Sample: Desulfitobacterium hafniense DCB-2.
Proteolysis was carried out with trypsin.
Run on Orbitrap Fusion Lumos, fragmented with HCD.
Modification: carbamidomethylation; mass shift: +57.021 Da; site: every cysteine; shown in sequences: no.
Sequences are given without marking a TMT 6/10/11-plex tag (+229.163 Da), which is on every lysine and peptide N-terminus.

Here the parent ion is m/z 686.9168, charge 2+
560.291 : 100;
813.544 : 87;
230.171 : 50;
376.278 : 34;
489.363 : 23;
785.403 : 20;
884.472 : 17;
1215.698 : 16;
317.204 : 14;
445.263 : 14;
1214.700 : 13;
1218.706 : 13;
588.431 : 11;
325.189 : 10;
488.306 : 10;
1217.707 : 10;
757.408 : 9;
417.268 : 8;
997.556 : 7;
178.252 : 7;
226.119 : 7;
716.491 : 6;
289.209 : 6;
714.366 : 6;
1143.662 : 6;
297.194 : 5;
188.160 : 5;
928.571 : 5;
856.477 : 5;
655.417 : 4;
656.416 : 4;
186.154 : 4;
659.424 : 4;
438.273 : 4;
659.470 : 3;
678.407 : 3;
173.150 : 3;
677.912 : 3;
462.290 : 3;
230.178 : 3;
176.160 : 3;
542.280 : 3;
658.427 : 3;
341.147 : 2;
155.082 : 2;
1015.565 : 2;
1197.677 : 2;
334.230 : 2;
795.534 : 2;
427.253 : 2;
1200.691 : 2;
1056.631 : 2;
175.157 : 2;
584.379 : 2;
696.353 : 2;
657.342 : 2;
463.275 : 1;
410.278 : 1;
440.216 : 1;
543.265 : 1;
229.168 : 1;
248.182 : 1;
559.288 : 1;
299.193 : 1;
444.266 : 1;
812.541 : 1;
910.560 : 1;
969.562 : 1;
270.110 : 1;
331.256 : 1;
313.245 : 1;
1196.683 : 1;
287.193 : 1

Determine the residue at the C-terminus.
K, that is, lysine.

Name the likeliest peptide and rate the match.
1) SQDPGAVIK (99%)

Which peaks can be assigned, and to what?
PG internal (155.082); PGA internal (226.119); intact tag (230.171); DPG internal (270.110); a1 (289.209); b1 (317.204); PGAV internal (325.189); QDP internal (341.147); y1 (376.278); a2 (417.268); b2-H2O (427.253); PGAVI internal (438.273); b2 (445.263); y2 (489.363); b3-H2O (542.280); b3-NH3 (543.265); b3 (560.291); y3 (588.431); b4 (657.342); y4 (659.470); parent-H2O^2 (677.912); parent-NH3^2 (678.407); b5-H2O (696.353); b5 (714.366); y5 (716.491); a6 (757.408); b6 (785.403); y6 (813.544); a7 (856.477); b7 (884.472); y7-H2O (910.560); y7 (928.571); a8 (969.562); b8 (997.556); y8 (1056.631)

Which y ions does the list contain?
y1, y2, y3, y4, y5, y6, y7 and y8.

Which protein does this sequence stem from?
Metal dependent phosphohydrolase (Dhaf_4085, B8FT78), residues 171 to 179.

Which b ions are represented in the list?
b1, b2, b3, b4, b5, b6, b7 and b8.

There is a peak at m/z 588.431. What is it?
For m/z 588.431, the assignment is y3: the last 3 residues (VIK), charge 1+.